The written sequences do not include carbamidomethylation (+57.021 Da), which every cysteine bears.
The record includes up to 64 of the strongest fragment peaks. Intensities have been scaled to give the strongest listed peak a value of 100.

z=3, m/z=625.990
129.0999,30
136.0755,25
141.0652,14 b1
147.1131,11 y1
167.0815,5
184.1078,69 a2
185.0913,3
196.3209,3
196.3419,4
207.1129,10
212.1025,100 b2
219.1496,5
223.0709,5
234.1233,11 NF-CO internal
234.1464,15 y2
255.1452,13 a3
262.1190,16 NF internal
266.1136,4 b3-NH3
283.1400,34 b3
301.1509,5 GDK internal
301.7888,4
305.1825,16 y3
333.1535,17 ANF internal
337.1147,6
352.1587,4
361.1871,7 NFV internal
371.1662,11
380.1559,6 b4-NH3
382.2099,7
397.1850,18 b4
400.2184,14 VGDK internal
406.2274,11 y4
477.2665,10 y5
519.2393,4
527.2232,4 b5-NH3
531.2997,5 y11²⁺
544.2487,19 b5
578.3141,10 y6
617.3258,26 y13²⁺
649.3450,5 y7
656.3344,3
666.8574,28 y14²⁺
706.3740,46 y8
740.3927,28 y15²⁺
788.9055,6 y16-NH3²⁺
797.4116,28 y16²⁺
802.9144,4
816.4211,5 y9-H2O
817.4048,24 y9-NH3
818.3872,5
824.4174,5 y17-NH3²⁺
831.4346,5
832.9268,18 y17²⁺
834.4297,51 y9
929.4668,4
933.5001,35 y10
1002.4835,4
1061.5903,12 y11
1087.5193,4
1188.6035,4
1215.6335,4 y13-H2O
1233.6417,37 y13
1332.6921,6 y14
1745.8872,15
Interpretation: [Delta:H(2)C(2)]-NAANFVGDKVQGATATASK
Est. probability: 0.80

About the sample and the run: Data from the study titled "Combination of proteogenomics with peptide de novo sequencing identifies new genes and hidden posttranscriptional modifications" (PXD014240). Species of origin: Sordaria macrospora. Sample details: strain: R19027 (wild type); genotype: wild type; genome: PRJNA391581; material: mycelium; time: 7 days; medium: BMM liquid medium; method: trypsin digestion, pH 8. Protease used: trypsin.